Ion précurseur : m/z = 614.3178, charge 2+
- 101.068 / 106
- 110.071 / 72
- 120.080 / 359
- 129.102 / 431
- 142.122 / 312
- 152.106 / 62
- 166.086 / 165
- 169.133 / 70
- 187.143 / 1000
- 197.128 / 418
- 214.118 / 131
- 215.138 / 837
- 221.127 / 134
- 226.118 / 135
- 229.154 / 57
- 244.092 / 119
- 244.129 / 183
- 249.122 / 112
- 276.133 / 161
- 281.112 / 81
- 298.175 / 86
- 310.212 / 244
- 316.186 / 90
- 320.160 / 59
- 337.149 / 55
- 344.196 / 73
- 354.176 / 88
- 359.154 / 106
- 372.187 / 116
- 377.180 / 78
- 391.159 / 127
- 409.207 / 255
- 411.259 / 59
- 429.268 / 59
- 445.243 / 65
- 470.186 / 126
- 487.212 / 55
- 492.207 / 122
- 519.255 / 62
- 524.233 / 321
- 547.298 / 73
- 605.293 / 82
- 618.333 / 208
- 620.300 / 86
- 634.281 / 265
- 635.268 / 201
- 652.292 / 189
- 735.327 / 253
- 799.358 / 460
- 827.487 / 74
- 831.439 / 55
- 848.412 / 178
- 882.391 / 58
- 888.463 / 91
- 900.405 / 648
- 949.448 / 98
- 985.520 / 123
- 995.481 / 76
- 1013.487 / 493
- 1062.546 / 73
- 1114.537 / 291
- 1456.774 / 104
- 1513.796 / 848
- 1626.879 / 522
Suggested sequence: ITITFQDKDF, probability 0.99
PTMs: none
Elemental formula: C57H86N12O18
Error: +2.2 ppm
Bonds covered: 9 of 9
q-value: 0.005
Protein's organism: Mus musculus
Precursor neutral mass: 1226.621 Da
Order not shown by the fragments: none
Identified fragments: 187.143 [a2+]; 215.138 [b2+]; 900.405 [y7+]; 1013.487 [y8+]; 799.358 [y6+]; 197.128 [b2-H2O+]; 120.080 [imm. F]; 524.233 [y4+]; 1114.537 [y9+]; 634.281 [y5-H2O+]; 409.207 [y3+]; 310.212 [b3-H2O+]; 635.268 [y5-NH3+]; 652.292 [y5+]; 244.129 [int DK]; 166.086 [y1+]; 276.133 [int FQ]; 221.127 [int TF-CO]; 391.159 [int FQD]; 492.207 [int TFQD]; 244.092 [int QD]; 372.187 [int QDK]; 249.122 [int TF]; 359.154 [int DKD]; 316.186 [int TIT]; 298.175 [int TIT-H2O]; 281.112 [y2+]; 377.180 [int TFQ]; 995.481 [y8-H2O+]; 1062.546 [b9+]; 519.255 [int FQDK]; 411.259 [b4-H2O+]; 429.268 [b4+]; 882.391 [y7-H2O+]; 487.212 [int QDKD]

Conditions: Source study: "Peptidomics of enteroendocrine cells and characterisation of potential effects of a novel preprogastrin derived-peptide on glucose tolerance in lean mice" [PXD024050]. The biological source of the sample is Mus musculus. Digestion: none; peptides measured without protease treatment. Spectra from Q Exactive.